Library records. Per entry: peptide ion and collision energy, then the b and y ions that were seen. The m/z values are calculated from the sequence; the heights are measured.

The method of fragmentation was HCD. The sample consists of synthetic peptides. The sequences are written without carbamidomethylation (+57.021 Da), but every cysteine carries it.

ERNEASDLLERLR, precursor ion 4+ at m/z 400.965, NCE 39
> [175.119,88] y1
> [222.656,23] y3^2
> [265.122,2] b4^2
> [286.151,18] b2
> [288.203,57] y2
> [343.719,28] y5^2
> [400.194,21] b3
> [400.261,100] y6^2
> [444.304,5] y3
> [457.775,29] y7^2
> [491.271,2] y12^3
> [529.237,38] b4
> [536.809,8] y9^2
> [573.347,9] y4
> [600.274,5] b5
> [686.431,5] y5

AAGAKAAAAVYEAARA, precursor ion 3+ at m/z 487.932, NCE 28
> [136.074,80] imm(Y)
> [143.081,25] b2
> [200.103,3] b3
> [246.156,10] y2
> [271.140,4] b4
> [306.677,2] b8^2
> [317.193,26] y3
> [340.672,24] y6^2
> [388.230,93] y4
> [391.730,4] b10^2
> [399.235,7] b5
> [470.272,12] b6
> [517.273,87] y5
> [541.309,19] b7
> [596.328,3] y12^2
> [612.346,16] b8
> [660.357,46] y14^2
> [680.336,100] y6
> [683.383,75] b9
> [686.870,3] b15^2
> [695.875,5] y15^2
> [779.405,8] y7
> [782.452,55] b10
> [850.442,5] y8
> [921.479,7] y9
> [945.515,6] b11
> [992.516,8] y10

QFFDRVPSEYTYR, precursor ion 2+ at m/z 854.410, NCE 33
> [175.119,51] y1
> [276.134,8] b2
> [585.799,100] y9^2
> [602.293,21] y4
> [643.312,6] y10^2
> [694.331,11] b5
> [716.846,6] y11^2
> [790.381,11] y12^2
> [793.399,5] b6
> [915.421,74] y7
> [1014.489,21] y8
> [1106.526,18] b9
> [1269.590,8] b10

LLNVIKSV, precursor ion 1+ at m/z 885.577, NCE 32
> [227.175,16] b2
> [333.213,31] y3
> [341.218,100] b3
> [440.287,95] b4
> [446.297,13] y4
> [545.366,3] y5
> [553.371,15] b5
> [659.409,5] y6
> [681.466,2] b6
> [768.498,16] b7

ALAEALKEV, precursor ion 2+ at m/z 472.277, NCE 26
> [118.086,9] y1
> [185.128,88] b2
> [247.129,3] y2
> [256.166,25] b3
> [375.224,29] y3
> [380.216,9] y7^2
> [385.208,24] b4
> [413.737,2] b8^2
> [436.758,5] y8^2
> [456.245,8] b5
> [488.308,16] y4
> [559.345,39] y5
> [569.329,5] b6
> [688.388,32] y6
> [697.424,2] b7
> [759.425,100] y7
> [826.467,11] b8
> [872.509,3] y8

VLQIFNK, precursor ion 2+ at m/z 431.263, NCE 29
> [147.113,9] y1
> [213.160,43] b2
> [261.156,42] y2
> [325.187,3] y5^2
> [341.218,16] b3
> [381.729,7] y6^2
> [408.224,59] y3
> [454.302,2] b4
> [521.308,53] y4
> [649.367,100] y5
> [762.451,50] y6

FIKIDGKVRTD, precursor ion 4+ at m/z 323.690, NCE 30
> [134.045,6] y1
> [235.092,6] y2
> [309.682,8] y5^2
> [338.193,66] y6^2
> [382.228,5] y10^3
> [391.194,33] y3
> [395.706,40] y7^2
> [452.248,39] y8^2
> [490.262,100] y4
> [516.296,79] y9^2
> [618.357,8] y5
> [675.378,61] y6
> [790.405,80] y7
> [903.489,23] y8

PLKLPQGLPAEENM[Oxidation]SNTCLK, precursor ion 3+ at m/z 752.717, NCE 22
> [147.113,3] y1
> [211.144,3] b2
> [339.239,6] b3
> [367.732,6] b7^2
> [420.228,3] y3
> [424.274,21] b8^2
> [452.323,9] b4
> [492.218,6] y8^2
> [508.319,6] b10^2
> [521.275,3] y4
> [556.739,3] y9^2
> [572.840,6] b11^2
> [635.318,3] y5
> [637.361,9] b12^2
> [677.434,3] b6
> [694.383,6] b13^2
> [705.305,100] y12^2
> [722.350,15] y6
> [734.456,6] b7
> [767.900,6] b14^2
> [847.540,44] b8
> [869.386,6] y7
> [902.914,12] y16^2
> [959.456,3] y17^2
> [983.428,9] y8
> [1023.503,3] y18^2
> [1112.471,9] y9
> [1241.514,6] y10
> [1409.604,15] y12

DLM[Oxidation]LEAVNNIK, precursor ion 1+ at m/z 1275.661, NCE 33
> [260.197,9] y2
> [374.240,20] y3
> [376.154,67] b3
> [488.283,100] y4
> [489.238,30] b4
> [587.351,52] y5
> [618.280,46] b5
> [658.388,69] y6
> [689.317,53] b6
> [787.431,18] y7
> [788.386,29] b7
> [900.515,14] y8

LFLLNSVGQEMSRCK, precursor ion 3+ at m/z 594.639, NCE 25
> [261.160,32] b2
> [374.244,10] b3
> [498.223,3] y8^2
> [547.758,3] y9^2
> [550.277,1] y4
> [591.274,8] y10^2
> [648.295,35] y11^2
> [681.317,1] y5
> [704.837,46] y12^2
> [761.379,100] y13^2
> [810.360,1] y6
> [834.913,21] y14^2
> [995.440,4] y8

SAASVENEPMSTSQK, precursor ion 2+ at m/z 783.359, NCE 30
> [147.113,5] y1
> [159.076,31] b2
> [230.114,22] b3
> [275.171,4] y2
> [317.146,17] b4
> [362.203,14] y3
> [416.214,6] b5
> [463.251,11] y4
> [545.257,4] b6
> [550.283,16] y5
> [659.299,2] b7
> [681.324,4] y6
> [704.325,1] y13^2
> [778.376,100] y7
> [788.342,9] b8
> [907.419,18] y8
> [1021.462,44] y9
> [1150.505,68] y10
> [1249.573,19] y11
> [1336.605,16] y12
> [1407.642,4] y13